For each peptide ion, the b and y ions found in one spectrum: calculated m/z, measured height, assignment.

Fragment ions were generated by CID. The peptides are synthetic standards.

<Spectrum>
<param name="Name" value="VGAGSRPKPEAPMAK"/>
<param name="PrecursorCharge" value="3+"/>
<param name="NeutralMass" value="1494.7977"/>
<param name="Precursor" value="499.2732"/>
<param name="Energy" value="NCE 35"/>
<mz_array>147.113 157.097 175.099 218.150 223.625 228.134 259.144 264.648 285.156 313.174 349.190 372.188 372.191 377.222 425.748 436.239 446.243 484.765 490.270 517.280 525.788 528.289 562.816 574.315 606.332 625.342 634.843 639.835 646.323 670.361 675.353 698.872 743.376 753.437 850.489 871.471 968.523 979.532 1050.569 1124.625 1211.656 1268.678</mz_array>
<intensity_array>1 3 1 1 1 1 1 1 1 1 1 12 12 3 2 1 3 3 14 4 1 3 5 1 4 1 26 5 2 46 12 100 5 6 6 1 1 1 1 1 1 1</intensity_array>
<ann>"y1" "b2" "y3²⁺" "y2" "y4²⁺" "b3" "y5²⁺" "b6²⁺" "b4" "b7²⁺" "y3" "b5" "y7²⁺" "b8²⁺" "b9²⁺" "y8²⁺" "y4" "y9²⁺" "b10²⁺" "y5" "b11²⁺" "b6" "y10²⁺" "b12²⁺" "y11²⁺" "b7" "y12²⁺" "b13²⁺" "y6" "y13²⁺" "b14²⁺" "y14²⁺" "y7" "b8" "b9" "y8" "y9" "b10" "b11" "y10" "y11" "y12"</ann>
</Spectrum>

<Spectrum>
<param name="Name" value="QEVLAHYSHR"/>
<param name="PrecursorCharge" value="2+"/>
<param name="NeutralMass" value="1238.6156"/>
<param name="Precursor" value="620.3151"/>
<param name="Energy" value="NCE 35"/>
<mz_array>175.119 258.108 312.178 350.170 357.177 399.210 421.214 442.230 470.261 491.764 533.259 541.298 556.286 562.273 678.357 699.332 770.369 841.420 883.453 928.452 982.522 1065.511</mz_array>
<intensity_array>6 13 10 9 25 42 2 13 10 49 1 10 14 67 20 100 72 20 59 7 22 22</intensity_array>
<ann>"y1" "b2" "y2" "y5²⁺" "b3" "y3" "b7²⁺" "y7²⁺" "b4" "y8²⁺" "b9²⁺" "b5" "y9²⁺" "y4" "b6" "y5" "y6" "b7" "y7" "b8" "y8" "b9"</ann>
</Spectrum>

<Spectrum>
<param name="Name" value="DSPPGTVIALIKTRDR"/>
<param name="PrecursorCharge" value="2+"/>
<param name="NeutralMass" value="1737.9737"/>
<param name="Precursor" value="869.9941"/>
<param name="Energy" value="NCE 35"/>
<mz_array>290.146 300.119 397.172 446.247 454.193 543.343 547.295 555.241 592.877 643.401 647.374 654.309 675.390 720.438 725.425 767.393 768.965 788.474 812.481 838.430 901.558 951.515 972.595 1064.599 1085.679 1184.747 1192.694 1285.795 1293.741 1342.817 1439.869 1449.842 1536.922 1564.869 1623.954</mz_array>
<intensity_array>1 1 1 1 1 1 1 1 1 1 1 1 1 3 1 1 8 2 100 8 1 1 1 1 1 1 1 1 1 1 1 6 1 5 1</intensity_array>
<ann>"y2" "b3" "b4" "y3" "b5" "y9²⁺" "y4" "b6" "y10²⁺" "y11²⁺" "b13²⁺" "b7" "y5" "y13²⁺" "b14²⁺" "b8" "y14²⁺" "y6" "y15²⁺" "b9" "y7" "b10" "y8" "b11" "y9" "y10" "b12" "y11" "b13" "y12" "y13" "b14" "y14" "b15" "y15"</ann>
</Spectrum>

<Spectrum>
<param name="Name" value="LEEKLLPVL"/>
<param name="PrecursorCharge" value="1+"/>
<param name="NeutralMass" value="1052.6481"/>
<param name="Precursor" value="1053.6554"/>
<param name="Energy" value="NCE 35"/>
<mz_array>328.223 372.177 441.307 500.271 554.391 613.356 682.486 726.440 811.529 823.492 922.561 940.571</mz_array>
<intensity_array>1 2 1 6 1 13 1 100 6 3 22 1</intensity_array>
<ann>"y3" "b3" "y4" "b4" "y5" "b5" "y6" "b6" "y7" "b7" "b8" "y8"</ann>
</Spectrum>

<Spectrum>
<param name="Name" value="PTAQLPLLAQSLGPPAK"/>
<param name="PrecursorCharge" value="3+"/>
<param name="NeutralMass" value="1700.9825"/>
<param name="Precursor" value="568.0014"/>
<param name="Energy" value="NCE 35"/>
<mz_array>199.108 218.150 235.142 270.145 315.203 335.200 398.203 399.229 412.255 434.748 469.277 491.290 511.287 547.832 582.361 596.358 608.340 652.900 669.393 716.930 721.424 752.448 797.452 802.972 834.508 868.489 905.545 981.573 1033.604 1120.636 1233.720 1290.742 1387.794</mz_array>
<intensity_array>2 1 3 3 4 3 4 7 100 7 62 6 37 4 22 7 88 2 22 6 37 6 13 11 24 7 11 1 4 2 1 1 1</intensity_array>
<ann>"b2" "y2" "y5²⁺" "b3" "y3" "y7²⁺" "b4" "y8²⁺" "y4" "y9²⁺" "y5" "y10²⁺" "b5" "y11²⁺" "y6" "y12²⁺" "b6" "y13²⁺" "y7" "y14²⁺" "b7" "y15²⁺" "y8" "y16²⁺" "b8" "y9" "b9" "y10" "b10" "b11" "b12" "b13" "b14"</ann>
</Spectrum>

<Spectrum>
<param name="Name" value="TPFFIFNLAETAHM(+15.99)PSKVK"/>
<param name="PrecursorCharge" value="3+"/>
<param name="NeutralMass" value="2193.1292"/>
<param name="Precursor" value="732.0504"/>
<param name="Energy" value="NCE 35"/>
<mz_array>231.158 246.181 346.176 353.202 374.276 421.731 457.250 461.308 493.245 507.774 558.361 572.295 606.329 607.814 664.356 705.396 721.377 745.377 753.397 794.911 818.895 842.455 867.421 867.440 910.937 913.492 974.985 980.524 1014.540 1047.048 1051.561 1143.583 1180.604 1214.620 1281.651 1352.688 1441.747 1636.783</mz_array>
<intensity_array>1 3 12 1 1 6 2 1 17 7 15 4 15 13 6 30 23 2 5 100 5 16 4 4 3 4 10 4 5 2 2 2 2 1 1 1 1 1</intensity_array>
<ann>"y4²⁺" "y2" "b3" "y6²⁺" "y3" "y7²⁺" "y8²⁺" "y4" "b4" "y9²⁺" "y5" "y10²⁺" "b5" "y11²⁺" "y12²⁺" "y6" "y13²⁺" "b13²⁺" "b6" "y14²⁺" "b14²⁺" "y7" "b15²⁺" "b7" "b16²⁺" "y8" "b17²⁺" "b8" "y9" "y18²⁺" "b9" "y10" "b10" "y11" "b11" "b12" "y13" "b14"</ann>
</Spectrum>

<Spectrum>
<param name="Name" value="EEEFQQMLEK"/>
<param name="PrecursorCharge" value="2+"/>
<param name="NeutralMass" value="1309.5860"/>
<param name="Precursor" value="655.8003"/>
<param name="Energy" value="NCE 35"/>
<mz_array>259.092 276.155 388.135 389.239 462.236 520.280 526.758 535.203 591.279 648.339 663.262 776.397 791.321 922.361 923.466 1035.445 1052.508 1164.488 1181.551</mz_array>
<intensity_array>9 40 7 49 21 71 29 5 1 100 1 100 7 8 53 12 33 10 1</intensity_array>
<ann>"b2" "y2" "b3" "y3" "y7²⁺" "y4" "y8²⁺" "b4" "y9²⁺" "y5" "b5" "y6" "b6" "b7" "y7" "b8" "y8" "b9" "y9"</ann>
</Spectrum>

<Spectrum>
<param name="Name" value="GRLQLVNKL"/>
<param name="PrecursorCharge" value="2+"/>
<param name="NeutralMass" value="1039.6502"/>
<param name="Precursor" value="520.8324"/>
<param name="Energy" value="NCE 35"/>
<mz_array>214.130 228.140 237.158 260.197 284.682 293.700 327.214 334.216 374.240 391.238 455.272 455.285 473.308 492.322 568.357 586.392 667.425 714.451 781.468 827.535 909.563</mz_array>
<intensity_array>3 1 1 10 1 1 2 1 17 1 23 23 7 1 26 3 100 1 60 3 7</intensity_array>
<ann>"b2" "b4²⁺" "y4²⁺" "y2" "b5²⁺" "y5²⁺" "b3" "b6²⁺" "y3" "b7²⁺" "b4" "b8²⁺" "y4" "y8²⁺" "b5" "y5" "b6" "y6" "b7" "y7" "b8"</ann>
</Spectrum>

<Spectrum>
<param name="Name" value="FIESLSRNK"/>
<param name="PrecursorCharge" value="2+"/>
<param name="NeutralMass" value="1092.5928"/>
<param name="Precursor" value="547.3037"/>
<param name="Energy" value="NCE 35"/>
<mz_array>261.156 261.160 309.190 352.706 390.202 417.227 417.229 417.257 473.769 474.251 477.234 504.289 590.318 617.373 677.350 704.405 833.448 833.452 946.532 947.495</mz_array>
<intensity_array>27 27 1 3 8 54 54 54 20 20 5 31 20 13 50 49 99 99 2 100</intensity_array>
<ann>"y2" "b2" "y5²⁺" "y6²⁺" "b3" "y7²⁺" "b7²⁺" "y3" "y8²⁺" "b8²⁺" "b4" "y4" "b5" "y5" "b6" "y6" "y7" "b7" "y8" "b8"</ann>
</Spectrum>

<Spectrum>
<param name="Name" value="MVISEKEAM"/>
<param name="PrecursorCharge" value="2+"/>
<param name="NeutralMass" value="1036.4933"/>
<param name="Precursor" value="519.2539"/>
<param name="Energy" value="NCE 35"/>
<mz_array>150.058 221.095 231.116 239.620 344.200 347.657 350.138 404.199 409.210 431.232 444.728 453.734 478.233 560.275 607.276 688.370 694.308 807.392 817.412 888.450 906.460</mz_array>
<intensity_array>3 3 41 1 15 1 1 15 1 6 13 4 7 4 11 1 44 100 7 31 6</intensity_array>
<ann>"y1" "y2" "b2" "y4²⁺" "b3" "y6²⁺" "y3" "y7²⁺" "b7²⁺" "b4" "b8²⁺" "y8²⁺" "y4" "b5" "y5" "b6" "y6" "y7" "b7" "b8" "y8"</ann>
</Spectrum>

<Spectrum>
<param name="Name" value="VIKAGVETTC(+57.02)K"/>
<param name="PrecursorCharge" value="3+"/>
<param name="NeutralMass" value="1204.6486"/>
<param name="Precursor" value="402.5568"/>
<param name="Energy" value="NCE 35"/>
<mz_array>147.113 171.131 213.160 235.160 255.123 284.694 307.143 319.644 341.255 349.216 369.179 397.689 408.191 412.292 433.208 450.263 469.313 497.255 509.239 553.797 568.382 638.281 697.424 737.350 794.371 798.472 865.408</mz_array>
<intensity_array>2 1 17 1 5 5 3 3 1 11 1 4 2 1 2 1 1 100 30 36 8 6 3 1 1 1 1</intensity_array>
<ann>"y1" "b3²⁺" "b2" "b5²⁺" "y4²⁺" "b6²⁺" "y2" "y5²⁺" "b3" "b7²⁺" "y6²⁺" "y7²⁺" "y3" "b4" "y8²⁺" "b9²⁺" "b5" "y9²⁺" "y4" "y10²⁺" "b6" "y5" "b7" "y6" "y7" "b8" "y8"</ann>
</Spectrum>

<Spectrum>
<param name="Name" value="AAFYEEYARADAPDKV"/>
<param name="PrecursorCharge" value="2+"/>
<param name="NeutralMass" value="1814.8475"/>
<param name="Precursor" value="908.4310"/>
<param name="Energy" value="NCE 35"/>
<mz_array>290.150 361.208 436.235 453.213 458.261 529.298 553.285 582.256 617.807 644.286 644.325 682.328 711.298 715.362 728.331 763.860 837.394 849.892 871.463 874.362 942.500 945.399 1101.500 1105.564 1172.537 1234.606 1287.564 1358.601 1363.649 1455.654 1526.712 1570.681 1673.781 1698.776</mz_array>
<intensity_array>2 3 1 1 22 44 1 2 2 5 5 1 3 7 2 11 17 3 11 3 9 2 13 13 10 12 100 75 7 1 2 18 1 1</intensity_array>
<ann>"b3" "y3" "y8²⁺" "b4" "y4" "y5" "y10²⁺" "b5" "y11²⁺" "b11²⁺" "y6" "y12²⁺" "b6" "y7" "b13²⁺" "y13²⁺" "y14²⁺" "b15²⁺" "y8" "b7" "y9" "b8" "b9" "y10" "b10" "y11" "b11" "b12" "y12" "b13" "y13" "b14" "y14" "b15"</ann>
</Spectrum>

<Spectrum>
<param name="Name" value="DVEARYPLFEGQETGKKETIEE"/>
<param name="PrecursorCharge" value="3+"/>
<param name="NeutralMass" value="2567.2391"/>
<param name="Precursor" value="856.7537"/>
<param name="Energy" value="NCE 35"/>
<mz_array>277.103 286.145 344.145 367.677 390.187 415.182 416.203 467.248 472.745 491.235 517.772 546.280 571.283 582.293 610.801 620.277 639.312 646.322 674.833 703.341 734.347 739.354 748.372 767.862 812.889 831.400 869.431 876.467 910.944 917.957 933.489 944.484 974.992 999.489 1034.536 1039.513 1077.539 1090.037 1091.552 1113.058 1146.579 1163.579 1177.579 1211.100 1220.595 1277.616 1291.638 1348.659 1405.675 1477.702 1534.717 1624.770 1635.765 1692.786 1737.854 1820.881 1834.907 1997.970</mz_array>
<intensity_array>6 1 3 1 2 3 4 3 5 3 12 9 18 6 11 3 14 4 19 8 40 10 18 14 17 4 12 6 2 11 21 58 31 14 27 33 4 18 47 4 100 14 10 12 47 14 1 8 9 3 8 1 2 2 1 1 1 1</intensity_array>
<ann>"y2" "b5²⁺" "b3" "b6²⁺" "y3" "b4" "b7²⁺" "y8²⁺" "b8²⁺" "y4" "y9²⁺" "b9²⁺" "b5" "y10²⁺" "b10²⁺" "y5" "b11²⁺" "y11²⁺" "y12²⁺" "b12²⁺" "b6" "y13²⁺" "y6" "b13²⁺" "y14²⁺" "b7" "y15²⁺" "y7" "b16²⁺" "y16²⁺" "y8" "b8" "b17²⁺" "y17²⁺" "y9" "b18²⁺" "y18²⁺" "b19²⁺" "b9" "y19²⁺" "b20²⁺" "y10" "y20²⁺" "b21²⁺" "b10" "b11" "y11" "y12" "b12" "y13" "b13" "y14" "b14" "b15" "y15" "b16" "y16" "y17"</ann>
</Spectrum>